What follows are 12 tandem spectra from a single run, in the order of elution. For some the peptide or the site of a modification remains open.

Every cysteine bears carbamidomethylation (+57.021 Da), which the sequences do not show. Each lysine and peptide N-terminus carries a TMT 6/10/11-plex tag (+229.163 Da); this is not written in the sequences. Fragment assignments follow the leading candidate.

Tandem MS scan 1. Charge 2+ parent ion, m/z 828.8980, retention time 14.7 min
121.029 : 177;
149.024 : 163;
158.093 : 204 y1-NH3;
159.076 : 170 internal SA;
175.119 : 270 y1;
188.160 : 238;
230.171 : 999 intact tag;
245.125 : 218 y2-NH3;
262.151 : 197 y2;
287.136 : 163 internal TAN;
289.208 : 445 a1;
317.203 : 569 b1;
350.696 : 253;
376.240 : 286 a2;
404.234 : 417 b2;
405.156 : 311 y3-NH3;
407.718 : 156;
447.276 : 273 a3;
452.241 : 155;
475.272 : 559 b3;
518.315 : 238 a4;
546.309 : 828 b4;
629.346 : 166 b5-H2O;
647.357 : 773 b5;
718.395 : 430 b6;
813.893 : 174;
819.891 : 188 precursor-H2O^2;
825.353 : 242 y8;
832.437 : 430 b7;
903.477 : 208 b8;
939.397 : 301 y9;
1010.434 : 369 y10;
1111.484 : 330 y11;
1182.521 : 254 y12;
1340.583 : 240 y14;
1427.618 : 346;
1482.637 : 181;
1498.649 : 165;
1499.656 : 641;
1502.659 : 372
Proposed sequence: SSAATANASSASCSR
Conf.: 99%
Modifications: only the fixed ones
Chemical formula: C60[13C]4H110N21[15N]O27S
Error: +4.7 ppm
Explained intensity: 77%
Protein: Cytoskeleton-associated protein 4 (Ckap4, Q8BMK4)
Residues: 67-81

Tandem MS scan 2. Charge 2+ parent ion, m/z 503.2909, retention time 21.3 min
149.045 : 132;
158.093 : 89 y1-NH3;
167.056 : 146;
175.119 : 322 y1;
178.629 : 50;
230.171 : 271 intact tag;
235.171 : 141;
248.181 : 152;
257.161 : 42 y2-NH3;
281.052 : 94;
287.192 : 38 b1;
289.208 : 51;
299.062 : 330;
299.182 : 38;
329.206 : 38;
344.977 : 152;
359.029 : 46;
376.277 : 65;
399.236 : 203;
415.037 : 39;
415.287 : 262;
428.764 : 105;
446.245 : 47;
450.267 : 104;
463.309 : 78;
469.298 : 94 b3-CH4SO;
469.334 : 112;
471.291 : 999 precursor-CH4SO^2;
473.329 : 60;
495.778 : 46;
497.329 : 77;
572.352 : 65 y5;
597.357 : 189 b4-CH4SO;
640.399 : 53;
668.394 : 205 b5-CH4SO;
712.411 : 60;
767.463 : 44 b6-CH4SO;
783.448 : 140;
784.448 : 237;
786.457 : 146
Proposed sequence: GM(ox)VQAVR
Conf.: 90%
Modifications: oxidation on M2
Chemical formula: C39[13C]4H77N12[15N]O12S
Error: +3.2 ppm
Explained intensity: 42%
Protein: Cytosolic 10-formyltetrahydrofolate dehydrogenase (Aldh1l1, Q8R0Y6)
Residues: 175-181

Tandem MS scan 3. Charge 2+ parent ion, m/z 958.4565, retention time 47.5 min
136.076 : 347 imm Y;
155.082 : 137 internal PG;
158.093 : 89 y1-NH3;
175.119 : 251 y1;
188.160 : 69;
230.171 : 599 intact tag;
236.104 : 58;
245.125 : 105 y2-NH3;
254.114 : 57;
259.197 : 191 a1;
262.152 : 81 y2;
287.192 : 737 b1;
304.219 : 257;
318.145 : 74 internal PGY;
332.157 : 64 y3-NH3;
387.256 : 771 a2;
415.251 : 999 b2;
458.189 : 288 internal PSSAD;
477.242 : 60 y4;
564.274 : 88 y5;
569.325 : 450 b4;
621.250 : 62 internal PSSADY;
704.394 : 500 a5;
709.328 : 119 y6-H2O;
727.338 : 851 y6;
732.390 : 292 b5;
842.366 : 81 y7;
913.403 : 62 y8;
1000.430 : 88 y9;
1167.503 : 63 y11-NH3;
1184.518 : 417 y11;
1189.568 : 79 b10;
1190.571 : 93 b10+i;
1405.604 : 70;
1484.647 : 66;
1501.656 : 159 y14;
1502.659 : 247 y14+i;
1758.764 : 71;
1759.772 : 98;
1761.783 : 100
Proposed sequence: GQPGYPSSADYSQSSR
Conf.: 99%
Modifications: only the fixed ones
Chemical formula: C78[13C]4H123N22[15N]O30
Error: +3.8 ppm
Explained intensity: 91%
Protein: Protein bassoon (Bsn, O88737)
Residues: 3704-3719

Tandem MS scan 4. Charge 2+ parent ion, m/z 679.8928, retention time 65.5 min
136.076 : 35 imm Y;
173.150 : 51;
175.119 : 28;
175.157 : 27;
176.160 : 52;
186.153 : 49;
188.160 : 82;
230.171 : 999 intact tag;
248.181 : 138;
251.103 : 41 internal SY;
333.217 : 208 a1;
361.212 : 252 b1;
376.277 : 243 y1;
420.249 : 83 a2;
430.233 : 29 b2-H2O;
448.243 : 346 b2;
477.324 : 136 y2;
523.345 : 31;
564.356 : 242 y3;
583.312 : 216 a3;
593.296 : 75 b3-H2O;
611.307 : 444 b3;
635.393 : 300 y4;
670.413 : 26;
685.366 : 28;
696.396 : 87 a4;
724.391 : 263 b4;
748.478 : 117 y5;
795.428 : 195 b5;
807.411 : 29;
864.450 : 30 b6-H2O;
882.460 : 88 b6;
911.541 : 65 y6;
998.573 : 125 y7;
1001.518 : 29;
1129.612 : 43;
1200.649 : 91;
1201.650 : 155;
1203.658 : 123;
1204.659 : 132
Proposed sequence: MSYIASTK
Conf.: 99%
Modifications: only the fixed ones
Chemical formula: C55[13C]8H105N11[15N]2O17S
Error: +2.2 ppm
Explained intensity: 81%
Protein: Catenin alpha-3 (Ctnna3, Q65CL1)
Residues: 824-831

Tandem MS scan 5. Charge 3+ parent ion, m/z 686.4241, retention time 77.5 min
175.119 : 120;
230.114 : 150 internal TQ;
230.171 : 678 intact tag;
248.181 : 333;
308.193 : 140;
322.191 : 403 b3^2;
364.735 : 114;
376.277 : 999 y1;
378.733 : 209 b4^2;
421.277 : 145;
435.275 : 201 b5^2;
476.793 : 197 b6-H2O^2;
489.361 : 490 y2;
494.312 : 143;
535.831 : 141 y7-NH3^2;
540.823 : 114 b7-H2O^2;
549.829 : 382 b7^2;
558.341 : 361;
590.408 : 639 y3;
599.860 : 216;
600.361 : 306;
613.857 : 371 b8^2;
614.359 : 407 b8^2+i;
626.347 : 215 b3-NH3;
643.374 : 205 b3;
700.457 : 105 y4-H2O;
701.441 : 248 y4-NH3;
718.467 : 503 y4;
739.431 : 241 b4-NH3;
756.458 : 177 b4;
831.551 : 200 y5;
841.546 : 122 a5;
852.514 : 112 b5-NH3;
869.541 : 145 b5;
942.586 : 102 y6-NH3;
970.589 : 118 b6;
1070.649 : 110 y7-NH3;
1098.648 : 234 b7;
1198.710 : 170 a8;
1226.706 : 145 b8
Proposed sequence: RQELITQQIQTLK
Conf.: 99%
Modifications: only the fixed ones
Chemical formula: C85[13C]8H163N23[15N]2O26
Error: +4.6 ppm
Explained intensity: 82%

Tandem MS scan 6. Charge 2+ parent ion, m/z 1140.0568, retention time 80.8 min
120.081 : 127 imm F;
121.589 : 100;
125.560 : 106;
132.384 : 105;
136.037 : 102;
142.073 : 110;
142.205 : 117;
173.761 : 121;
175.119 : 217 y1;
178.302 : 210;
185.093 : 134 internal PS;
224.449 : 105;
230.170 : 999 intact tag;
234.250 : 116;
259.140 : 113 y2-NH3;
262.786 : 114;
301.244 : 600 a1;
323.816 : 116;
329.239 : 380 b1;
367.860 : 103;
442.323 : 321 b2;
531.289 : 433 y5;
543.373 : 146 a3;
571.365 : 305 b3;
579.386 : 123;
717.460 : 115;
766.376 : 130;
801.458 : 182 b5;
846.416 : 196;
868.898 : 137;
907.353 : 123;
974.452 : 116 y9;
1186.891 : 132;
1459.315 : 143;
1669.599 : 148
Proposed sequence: VLETENNFEEGQEPSATR
Conf.: 90%
Modifications: only the fixed ones
Chemical formula: C93[13C]4H152N25[15N]O37
Error: +3.3 ppm
Explained intensity: 60%
Protein: Microtubule-actin cross-linking factor 1, isoforms 1/2/3/4 (Macf1, Q9QXZ0)
Residues: 3911-3928

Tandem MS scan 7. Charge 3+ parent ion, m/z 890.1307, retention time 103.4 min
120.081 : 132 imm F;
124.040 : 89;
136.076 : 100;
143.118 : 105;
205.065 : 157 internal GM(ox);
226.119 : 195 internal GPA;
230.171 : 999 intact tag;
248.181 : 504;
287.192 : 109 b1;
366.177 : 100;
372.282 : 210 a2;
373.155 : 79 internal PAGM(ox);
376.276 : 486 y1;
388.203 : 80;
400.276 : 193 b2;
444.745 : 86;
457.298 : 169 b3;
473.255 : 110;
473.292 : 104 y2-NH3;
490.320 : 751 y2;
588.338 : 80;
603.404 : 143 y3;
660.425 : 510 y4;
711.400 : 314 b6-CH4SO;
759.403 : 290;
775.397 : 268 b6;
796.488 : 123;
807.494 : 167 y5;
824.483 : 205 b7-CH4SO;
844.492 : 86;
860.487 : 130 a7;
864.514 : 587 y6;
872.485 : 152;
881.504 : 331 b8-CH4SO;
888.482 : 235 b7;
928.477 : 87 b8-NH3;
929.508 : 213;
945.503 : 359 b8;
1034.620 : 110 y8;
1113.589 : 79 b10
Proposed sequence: GIGM(ox)GNLGPAGM(ox)GMEGIGFGINK
Conf.: 50%
Close rivals: GIGM(ox)GNLGPAGMGM(ox)EGIGFGINK (prob. 45%)
The peaks do not settle the modification site.
Protein: Heterogeneous nuclear ribonucleoprotein M (Hnrnpm, Q9D0E1)
Residues: 322-344

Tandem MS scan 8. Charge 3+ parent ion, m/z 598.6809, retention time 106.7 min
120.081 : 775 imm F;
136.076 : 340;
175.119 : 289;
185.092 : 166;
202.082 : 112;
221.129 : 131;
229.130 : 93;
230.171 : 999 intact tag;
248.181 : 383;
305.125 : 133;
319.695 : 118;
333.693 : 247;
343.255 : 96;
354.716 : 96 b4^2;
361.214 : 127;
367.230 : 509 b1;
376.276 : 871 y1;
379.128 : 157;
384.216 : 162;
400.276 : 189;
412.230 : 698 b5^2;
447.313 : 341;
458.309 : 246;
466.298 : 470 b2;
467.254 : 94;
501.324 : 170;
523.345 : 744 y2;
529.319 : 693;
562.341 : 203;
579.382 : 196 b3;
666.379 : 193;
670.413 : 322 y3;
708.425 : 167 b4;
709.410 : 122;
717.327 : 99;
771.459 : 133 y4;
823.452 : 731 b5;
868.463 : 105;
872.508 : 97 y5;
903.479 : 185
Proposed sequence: HVLEDVTTFFK
Conf.: 99%
Modifications: only the fixed ones
Chemical formula: C79[13C]8H134N16[15N]2O22
Error: +4.4 ppm
Explained intensity: 57%
Protein: COMM domain-containing protein 8 (Commd8, Q9CZG3)
Residues: 53-63

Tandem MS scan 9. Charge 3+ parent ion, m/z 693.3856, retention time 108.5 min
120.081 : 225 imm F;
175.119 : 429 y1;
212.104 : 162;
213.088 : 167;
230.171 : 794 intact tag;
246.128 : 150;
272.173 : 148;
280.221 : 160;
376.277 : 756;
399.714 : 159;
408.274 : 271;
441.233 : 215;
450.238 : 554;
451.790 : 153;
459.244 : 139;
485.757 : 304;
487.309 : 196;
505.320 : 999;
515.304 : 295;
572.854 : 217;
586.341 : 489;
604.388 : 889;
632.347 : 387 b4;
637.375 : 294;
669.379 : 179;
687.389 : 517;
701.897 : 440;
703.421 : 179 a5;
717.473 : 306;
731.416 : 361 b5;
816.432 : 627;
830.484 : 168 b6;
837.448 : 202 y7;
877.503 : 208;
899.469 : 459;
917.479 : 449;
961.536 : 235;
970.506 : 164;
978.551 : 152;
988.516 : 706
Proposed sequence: LDSSVVPNTVTEFAITR
Conf.: 90%
Modifications: only the fixed ones
Chemical formula: C89[13C]4H153N22[15N]O30
Error: +4.4 ppm
Explained intensity: 20%
Protein: Tenascin-R (Tnr, Q8BYI9)
Residues: 906-922
Likely co-fragmented peptide: VGEATETALTCLVEK (3+), giving y1 at 376.28, y2 at 505.32, b3 at 515.30, b4 at 586.34, y3 at 604.39, b5 at 687.39, y4 at 717.47, b6 at 816.43, y5 at 877.50, b7 at 917.48, y6 at 978.55, b8 at 988.52

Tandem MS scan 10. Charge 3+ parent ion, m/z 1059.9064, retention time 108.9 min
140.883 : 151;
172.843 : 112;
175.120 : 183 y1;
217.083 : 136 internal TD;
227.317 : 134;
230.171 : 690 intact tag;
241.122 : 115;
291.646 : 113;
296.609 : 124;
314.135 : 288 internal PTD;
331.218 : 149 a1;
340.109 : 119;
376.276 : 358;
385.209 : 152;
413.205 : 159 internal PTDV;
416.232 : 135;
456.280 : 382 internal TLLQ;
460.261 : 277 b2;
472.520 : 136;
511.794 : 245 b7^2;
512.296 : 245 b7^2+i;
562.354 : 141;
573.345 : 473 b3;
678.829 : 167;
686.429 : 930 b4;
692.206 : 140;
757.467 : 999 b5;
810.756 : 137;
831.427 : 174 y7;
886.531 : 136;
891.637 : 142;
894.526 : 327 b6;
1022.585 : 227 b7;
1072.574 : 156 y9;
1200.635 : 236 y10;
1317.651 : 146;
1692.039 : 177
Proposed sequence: ETIIAHQPTDVESTLLQLQEQNTAIR
Conf.: 90%
Modifications: only the fixed ones
Chemical formula: C134[13C]4H230N37[15N]O47
Error: +2.9 ppm
Explained intensity: 69%
Protein: Cytospin-A (Specc1l, Q2KN98)
Residues: 230-255

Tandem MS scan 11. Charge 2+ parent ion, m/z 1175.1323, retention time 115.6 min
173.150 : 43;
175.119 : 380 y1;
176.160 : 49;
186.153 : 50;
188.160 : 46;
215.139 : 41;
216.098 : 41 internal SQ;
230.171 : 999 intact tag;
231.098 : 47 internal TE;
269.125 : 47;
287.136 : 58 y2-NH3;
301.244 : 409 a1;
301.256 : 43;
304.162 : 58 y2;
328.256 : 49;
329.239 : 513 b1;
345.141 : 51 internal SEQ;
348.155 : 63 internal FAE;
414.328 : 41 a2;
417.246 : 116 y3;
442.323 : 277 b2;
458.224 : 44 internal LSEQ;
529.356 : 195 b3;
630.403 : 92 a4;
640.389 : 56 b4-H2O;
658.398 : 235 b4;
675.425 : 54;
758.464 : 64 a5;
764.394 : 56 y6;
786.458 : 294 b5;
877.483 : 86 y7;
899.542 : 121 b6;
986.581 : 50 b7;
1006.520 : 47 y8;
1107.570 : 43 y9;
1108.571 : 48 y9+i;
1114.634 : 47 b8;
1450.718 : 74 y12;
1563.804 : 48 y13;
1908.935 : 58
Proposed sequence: VLSEQLSQQTELFAEIER
Conf.: 99%
Modifications: only the fixed ones
Chemical formula: C100[13C]4H170N25[15N]O35
Error: +3.1 ppm
Explained intensity: 91%
Protein: Microtubule-actin cross-linking factor 1, isoforms 1/2/3/4 (Macf1, Q9QXZ0)
Residues: 1311-1328

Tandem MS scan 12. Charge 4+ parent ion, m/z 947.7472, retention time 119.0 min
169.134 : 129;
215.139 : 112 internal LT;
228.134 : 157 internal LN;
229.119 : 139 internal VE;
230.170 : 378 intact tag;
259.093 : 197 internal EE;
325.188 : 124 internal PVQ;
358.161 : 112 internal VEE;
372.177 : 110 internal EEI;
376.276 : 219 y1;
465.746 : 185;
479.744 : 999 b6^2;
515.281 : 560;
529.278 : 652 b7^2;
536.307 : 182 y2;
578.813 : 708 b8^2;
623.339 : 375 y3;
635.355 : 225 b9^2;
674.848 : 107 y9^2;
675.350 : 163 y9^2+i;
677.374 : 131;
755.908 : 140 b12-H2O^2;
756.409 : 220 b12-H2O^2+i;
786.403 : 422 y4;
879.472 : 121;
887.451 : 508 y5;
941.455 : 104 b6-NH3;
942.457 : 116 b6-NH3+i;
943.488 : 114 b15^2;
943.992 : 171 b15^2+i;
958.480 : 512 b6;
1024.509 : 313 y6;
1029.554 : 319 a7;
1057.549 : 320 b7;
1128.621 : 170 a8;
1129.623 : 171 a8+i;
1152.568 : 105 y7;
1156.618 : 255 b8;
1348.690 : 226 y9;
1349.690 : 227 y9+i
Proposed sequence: REEEANVVLTGTVEEILNVDPVQHTYSCK
Conf.: 90%
Modifications: only the fixed ones
Chemical formula: C158[13C]8H269N41[15N]2O55S
Error: +2.5 ppm
Explained intensity: 89%
Protein: Agrin (Agrn, M0QWP1)
Residues: 41-69

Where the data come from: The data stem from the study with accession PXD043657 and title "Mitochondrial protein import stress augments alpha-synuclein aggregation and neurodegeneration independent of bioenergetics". The sample originates from Mus musculus. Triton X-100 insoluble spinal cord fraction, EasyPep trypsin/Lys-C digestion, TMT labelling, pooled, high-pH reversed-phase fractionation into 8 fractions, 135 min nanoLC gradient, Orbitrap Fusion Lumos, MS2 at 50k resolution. The sample: material: spinal cord, Triton X-100 insoluble fraction; extract: 0.5% Triton X-100 insoluble fraction. Digestion of the proteins employed trypsin. Acquisition was done on Orbitrap Fusion Lumos.